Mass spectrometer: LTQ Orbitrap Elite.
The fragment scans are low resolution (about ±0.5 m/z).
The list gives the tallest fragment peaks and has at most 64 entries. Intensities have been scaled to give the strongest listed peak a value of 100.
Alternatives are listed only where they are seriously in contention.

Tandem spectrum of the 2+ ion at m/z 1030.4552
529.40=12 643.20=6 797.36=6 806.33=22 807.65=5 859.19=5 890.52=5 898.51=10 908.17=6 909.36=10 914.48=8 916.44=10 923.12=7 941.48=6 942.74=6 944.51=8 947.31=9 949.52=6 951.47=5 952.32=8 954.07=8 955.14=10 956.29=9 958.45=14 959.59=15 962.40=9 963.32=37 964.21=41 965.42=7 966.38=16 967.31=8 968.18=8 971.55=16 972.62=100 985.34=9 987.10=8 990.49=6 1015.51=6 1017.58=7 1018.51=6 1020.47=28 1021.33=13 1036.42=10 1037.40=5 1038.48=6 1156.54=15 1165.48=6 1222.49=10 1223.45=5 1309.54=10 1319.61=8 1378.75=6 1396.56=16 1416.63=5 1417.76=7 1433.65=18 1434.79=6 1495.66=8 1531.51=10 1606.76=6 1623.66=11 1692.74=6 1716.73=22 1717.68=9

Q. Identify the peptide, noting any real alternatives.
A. RIS[+79.9663]QVSSGETEYNPGEAR
Confidence in the match: 98%
Also possible: nothing close

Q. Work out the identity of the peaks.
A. 529.40: y5; 643.20: y6 +N; 806.33: y7 +Y; 1036.42: y9 +TE; 1165.48: y10 +E; 1222.49: y11 +G; 1309.54: y12 +S; 1396.56: y13 +S; 1495.66: y14 +V; 1623.66: y15 +Q; 952.32: y17++ +IS[+79.9663]; 1417.76: b12; 1531.51: b13 +N; 1606.76: y15-NH3; 1692.74: y16-H3PO4; 797.36: b8-H3PO4; 1156.54: b11-H3PO4; 1319.61: b12-H3PO4; 1433.65: b13-H3PO4; 1716.73: b16-H3PO4; 1037.40: y9 13C; 1223.45: y11 13C; 1434.79: b13-H3PO4 13C; 1717.68: b16-H3PO4 13C